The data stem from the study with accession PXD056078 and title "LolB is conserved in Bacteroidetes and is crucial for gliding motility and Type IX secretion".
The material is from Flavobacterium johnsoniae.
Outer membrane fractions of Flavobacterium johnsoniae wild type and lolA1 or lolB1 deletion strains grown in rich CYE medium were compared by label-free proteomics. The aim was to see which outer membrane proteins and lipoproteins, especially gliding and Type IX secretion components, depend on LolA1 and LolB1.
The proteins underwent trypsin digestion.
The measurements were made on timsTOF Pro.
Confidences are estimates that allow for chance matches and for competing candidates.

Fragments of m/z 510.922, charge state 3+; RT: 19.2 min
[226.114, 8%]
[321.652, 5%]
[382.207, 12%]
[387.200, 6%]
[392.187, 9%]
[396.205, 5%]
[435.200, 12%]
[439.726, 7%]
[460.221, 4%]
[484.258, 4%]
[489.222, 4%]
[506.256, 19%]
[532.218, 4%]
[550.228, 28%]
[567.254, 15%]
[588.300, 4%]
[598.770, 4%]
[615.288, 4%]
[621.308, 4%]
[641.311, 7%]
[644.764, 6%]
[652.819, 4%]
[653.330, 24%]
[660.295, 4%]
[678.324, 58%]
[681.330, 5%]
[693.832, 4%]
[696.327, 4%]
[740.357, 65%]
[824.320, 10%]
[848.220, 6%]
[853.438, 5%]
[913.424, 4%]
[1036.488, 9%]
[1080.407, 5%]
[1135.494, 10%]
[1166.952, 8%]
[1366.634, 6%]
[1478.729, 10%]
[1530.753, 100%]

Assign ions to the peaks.
506.256: y5
653.330: y6
740.357: y7
853.438: y8
435.200: b3
550.228: b4
678.324: b5
396.205: b6++
439.726: b7++
489.222: y5-NH3
621.308: y11-H2O++
532.218: b4-H2O
387.200: b6-H2O++
1366.634: b12-H2O
1530.753: precursor

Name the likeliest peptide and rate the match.
RDYDKISFNSTGK
Confidence: high

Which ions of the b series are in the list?
b3, b4, b5, b6 and b7.

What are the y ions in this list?
y5, y6, y7 and y8.

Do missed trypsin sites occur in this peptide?
The sequence shows 2: after R1 and K5.

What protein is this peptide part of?
TonB-dependent Receptor Plug Domain (SAMN05444388_10978, A0A1M5S0F2), residues 563 to 575.